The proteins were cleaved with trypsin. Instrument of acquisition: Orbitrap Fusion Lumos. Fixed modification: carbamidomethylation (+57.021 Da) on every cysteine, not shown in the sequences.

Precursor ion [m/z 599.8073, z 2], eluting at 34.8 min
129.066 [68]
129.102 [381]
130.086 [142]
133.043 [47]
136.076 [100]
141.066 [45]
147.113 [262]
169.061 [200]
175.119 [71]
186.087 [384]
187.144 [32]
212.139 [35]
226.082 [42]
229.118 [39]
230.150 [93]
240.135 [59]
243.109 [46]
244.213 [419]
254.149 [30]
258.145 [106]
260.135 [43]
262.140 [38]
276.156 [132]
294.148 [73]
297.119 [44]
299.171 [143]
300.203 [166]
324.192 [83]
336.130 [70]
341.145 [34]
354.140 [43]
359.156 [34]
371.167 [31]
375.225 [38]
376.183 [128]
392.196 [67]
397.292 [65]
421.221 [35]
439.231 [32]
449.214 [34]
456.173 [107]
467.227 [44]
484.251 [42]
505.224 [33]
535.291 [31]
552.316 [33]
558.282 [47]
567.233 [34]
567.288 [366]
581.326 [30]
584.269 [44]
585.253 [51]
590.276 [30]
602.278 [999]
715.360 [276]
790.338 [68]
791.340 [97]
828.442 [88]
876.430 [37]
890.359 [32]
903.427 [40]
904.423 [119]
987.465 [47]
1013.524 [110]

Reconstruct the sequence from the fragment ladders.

For precursor m/z 599.8073 and charge 2+: neutral mass 1197.600 Da.

The y ladder begins at 19.018 (water plus a proton) and is read from the C-terminus:
y1 147.113: +128.095 = K
y2 262.140: +115.027 = D
y3 376.183: +114.043 = N
y4 505.224: +129.041 = E
y5 602.278: +97.054 = P
y6 715.360: +113.082 = L/I
y7 828.442: +113.082 = L/I
y9 1013.524: +185.082 = a gap that could be A + N, or G + Q
Taking the last y ion from MH+ leaves 185.08 = a gap that could be A + N, or G + Q

Reading from the N-terminal end, the b series starts at a proton (1.007):
b2 186.087: +185.080 = a gap that could be A + N, or G + Q
b3 243.109: +57.022 = G
b4 371.167: +128.058 = Q
b5 484.251: +113.084 = L/I

That gives {185.080}GQLLPENDK; these steps do not settle the rest. I and L are not distinguished.

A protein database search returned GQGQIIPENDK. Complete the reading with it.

The gap of 185.080 is GQ, calculated 185.080.
The whole peptide comes to 1197.599 Da, against 1197.600 measured.

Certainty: secure
Labelled peaks: 602.278: y5; 186.087: b2; 129.102: y1-H2O; 715.360: y6; 147.113: y1; 169.061: b2-NH3; 299.171: int(GQI); 130.086: y1-NH3; 376.183: y3; 1013.524: y9; 456.173: int(PEND); 828.442: y7; 585.253: y5-NH3; 243.109: b3; 584.269: y5-H2O; 467.227: b5-NH3; 354.140: b4-NH3; 484.251: b5; 226.082: b3-NH3; 262.140: y2; 341.145: int(PEN); 359.156: y3-NH3; 505.224: y4; 371.167: b4